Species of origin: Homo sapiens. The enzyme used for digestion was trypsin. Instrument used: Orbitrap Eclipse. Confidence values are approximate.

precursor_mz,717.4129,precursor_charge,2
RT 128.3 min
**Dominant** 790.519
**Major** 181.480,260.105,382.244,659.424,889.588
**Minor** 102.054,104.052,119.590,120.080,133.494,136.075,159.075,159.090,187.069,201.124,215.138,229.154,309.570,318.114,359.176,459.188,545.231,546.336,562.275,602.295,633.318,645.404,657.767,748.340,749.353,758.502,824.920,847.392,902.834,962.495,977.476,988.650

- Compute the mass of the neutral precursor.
  Neutral mass = 2 × (m/z − 1.00728) = 1432.811 Da.

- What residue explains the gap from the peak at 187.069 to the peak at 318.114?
  The match is methionine (M): gap 131.045, residue mass 131.040.

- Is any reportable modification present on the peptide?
  No, none.

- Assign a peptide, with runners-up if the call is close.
  1. GEMQVVPVLVHLL	confident

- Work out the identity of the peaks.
  382.244: y3 | 790.519: y7 | 889.588: y8 | 988.650: y9 | 187.069: b2 | 318.114: b3 | 545.231: b5 | 159.075: a2 | 359.176: internal MQV | 546.336: internal PVLVH | 659.424: internal PVLVHL | 102.054: imm E | 104.052: imm M

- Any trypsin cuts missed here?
  No missed cleavages.